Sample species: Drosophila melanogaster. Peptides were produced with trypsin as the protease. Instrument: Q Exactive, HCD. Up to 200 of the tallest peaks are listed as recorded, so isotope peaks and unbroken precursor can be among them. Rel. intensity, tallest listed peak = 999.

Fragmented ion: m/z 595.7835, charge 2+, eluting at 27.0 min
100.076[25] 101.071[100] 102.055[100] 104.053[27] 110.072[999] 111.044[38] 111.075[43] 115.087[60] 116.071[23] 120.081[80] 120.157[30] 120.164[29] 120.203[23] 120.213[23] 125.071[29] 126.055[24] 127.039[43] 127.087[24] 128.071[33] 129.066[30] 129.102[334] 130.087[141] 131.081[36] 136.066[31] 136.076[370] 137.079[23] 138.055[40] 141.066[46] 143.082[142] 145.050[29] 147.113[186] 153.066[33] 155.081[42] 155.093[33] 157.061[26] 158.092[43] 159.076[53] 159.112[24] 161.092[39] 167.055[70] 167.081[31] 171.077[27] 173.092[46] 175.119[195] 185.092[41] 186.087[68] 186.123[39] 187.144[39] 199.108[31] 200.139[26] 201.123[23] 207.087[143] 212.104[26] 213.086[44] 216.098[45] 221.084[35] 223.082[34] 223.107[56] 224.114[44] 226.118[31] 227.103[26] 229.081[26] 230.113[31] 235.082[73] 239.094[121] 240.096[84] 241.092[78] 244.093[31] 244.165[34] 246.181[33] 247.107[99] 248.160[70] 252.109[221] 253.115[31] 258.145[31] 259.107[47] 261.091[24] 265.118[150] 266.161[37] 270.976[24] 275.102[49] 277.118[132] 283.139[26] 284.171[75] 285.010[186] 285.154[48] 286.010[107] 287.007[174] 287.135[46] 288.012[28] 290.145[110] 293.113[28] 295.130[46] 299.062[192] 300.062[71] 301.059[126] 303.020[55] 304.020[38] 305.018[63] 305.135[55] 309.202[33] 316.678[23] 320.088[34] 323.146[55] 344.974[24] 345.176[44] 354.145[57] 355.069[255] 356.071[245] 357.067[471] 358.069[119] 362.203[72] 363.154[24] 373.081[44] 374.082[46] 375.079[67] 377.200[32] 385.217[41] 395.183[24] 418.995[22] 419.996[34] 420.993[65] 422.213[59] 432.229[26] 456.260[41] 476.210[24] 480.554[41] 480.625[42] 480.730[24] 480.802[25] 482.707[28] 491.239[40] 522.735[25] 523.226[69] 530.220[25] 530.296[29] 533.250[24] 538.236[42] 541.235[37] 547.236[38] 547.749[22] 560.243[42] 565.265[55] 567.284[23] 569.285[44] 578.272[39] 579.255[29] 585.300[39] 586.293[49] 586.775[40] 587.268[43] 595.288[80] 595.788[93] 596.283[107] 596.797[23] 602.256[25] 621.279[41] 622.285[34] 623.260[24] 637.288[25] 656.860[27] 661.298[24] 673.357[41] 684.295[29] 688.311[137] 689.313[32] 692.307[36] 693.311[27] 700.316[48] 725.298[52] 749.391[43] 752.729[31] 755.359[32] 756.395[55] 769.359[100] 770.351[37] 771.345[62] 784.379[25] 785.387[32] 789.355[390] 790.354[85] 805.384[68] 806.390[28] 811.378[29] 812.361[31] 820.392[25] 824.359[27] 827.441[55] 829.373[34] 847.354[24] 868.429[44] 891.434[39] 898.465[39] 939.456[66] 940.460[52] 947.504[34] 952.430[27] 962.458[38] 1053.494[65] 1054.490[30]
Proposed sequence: HNAVFMENTK [99%]
Monoisotopic mass: 1189.5550 Da
Mass error: -2.1 ppm
Matched intensity: 26%
From protein: RE33833p (RpL7-like, Q8SYU2)
Measured neutral mass: 1189.552 Da
Order taken from the database: none
Identified fragments:
y1+ +K 147.113
y2+ +T 248.160
y3+ +N 362.203
y4+ +E 491.239
y6+ +FM 769.359
y7+ +V 868.429
y8+ +A 939.456
y9+ +N 1053.494
b2+ +HN 252.109
b3+ +A 323.146
b4+ +V 422.213
b5+ +F 569.285
b6+ +M 700.316
b7+ +E 829.373
b9++ +NT 522.735
y1-H2O+ 129.102
y1-NH3+ 130.087
y3-NH3+ 345.176
b2-NH3+ 235.082
b3-H2O+ 305.135
a2+ 224.114
precursor-H2O++ 586.775
precursor-NH3++ 587.268
precursor++ 595.788
int(NAV) 285.154
Imm-E 102.055
Imm-M 104.053
Imm-H 110.072
Imm-F 120.081
Imm-H isotope 111.075
b2+ isotope 253.115
y8+ isotope 940.460
y9+ isotope 1054.490